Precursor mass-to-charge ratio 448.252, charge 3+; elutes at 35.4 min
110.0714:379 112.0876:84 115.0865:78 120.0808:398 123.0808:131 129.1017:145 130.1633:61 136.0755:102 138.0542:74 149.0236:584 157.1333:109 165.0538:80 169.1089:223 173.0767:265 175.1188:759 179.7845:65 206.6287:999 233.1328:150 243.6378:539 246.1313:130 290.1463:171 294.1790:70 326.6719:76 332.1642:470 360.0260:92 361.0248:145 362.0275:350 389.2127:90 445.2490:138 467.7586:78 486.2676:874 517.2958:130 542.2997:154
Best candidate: LAM[Oxidation]IPLTTPVDR
Posterior probability: 99%
Mods: oxidation on M3; Monoisotopic mass: 1341.7326 Da; Cleavages seen: 7 of 11; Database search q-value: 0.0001; Source protein: DNA-directed RNA polymerase subunit Rpo3 (rpo3, Q8U0E4); Location: 65-76; Species: Pyrococcus furiosus; Residues the ladder does not order: L1-M3, L6-T8
Peak identities: 486.2676 is y4, 175.1188 is y1, 243.6378 is y4++, 332.1642 is b3, 290.1463 is y2, 542.2997 is b5, 445.2490 is b4, 157.1333 is a2, 389.2127 is y3, 112.0876 is imm. R-NH3

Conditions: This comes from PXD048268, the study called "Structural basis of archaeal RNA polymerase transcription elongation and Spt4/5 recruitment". The analysed material came from Pyrococcus furiosus. Sample conditions: material: His-tag affinity eluate from cell lysate; genotype: His-tagged rpoD (RNA polymerase subunit D); treatment: pulldown bait: His-tagged RNA polymerase; time: 12 hours growth; medium: half-strength SME with yeast extract, peptone, pyruvate; setting: 95 °C, anaerobic. Digestion protease: trypsin. Mass spectrometer used: Q Exactive HF.